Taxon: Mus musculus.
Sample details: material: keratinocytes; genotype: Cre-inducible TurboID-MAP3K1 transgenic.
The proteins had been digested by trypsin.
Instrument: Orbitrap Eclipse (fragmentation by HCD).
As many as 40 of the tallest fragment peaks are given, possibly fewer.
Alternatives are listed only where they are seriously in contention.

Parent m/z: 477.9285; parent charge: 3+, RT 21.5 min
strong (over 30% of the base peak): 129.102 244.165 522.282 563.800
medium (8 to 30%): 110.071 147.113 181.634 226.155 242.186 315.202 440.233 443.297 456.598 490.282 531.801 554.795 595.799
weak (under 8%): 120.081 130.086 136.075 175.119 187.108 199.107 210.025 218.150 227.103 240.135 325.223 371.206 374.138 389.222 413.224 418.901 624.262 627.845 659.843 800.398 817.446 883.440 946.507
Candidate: LKM[+15.9949]PEM[+15.9949]NIKAPK
Confidence in the match: almost certain
Other contenders: none
Monoisotopic mass: 1430.7625 Da; Protein match: AHNAK nucleoprotein (Ahnak, E9Q616); Order taken from the database: E5-I8
Assigned peaks: 129.10: y1-H2O | 130.09: y1-NH3 | 147.11: y1 | 226.16: y2-H2O | 242.19: b2 | 244.17: y2 | 315.20: y3 | 325.22: b3-CH4SO | 374.14: internal M[+15.9949]PE | 389.22: b3 | 440.23: y11^3 | 443.30: y4 | 456.60: precursor-CH4SO^3 | 490.28: y9-CH4SO^2 | 522.28: y9^2 | 563.80: y10-CH4SO^2 | 595.80: y10^2 | 627.85: y11-CH4SO^2 | 659.84: y11^2 | 946.51: y8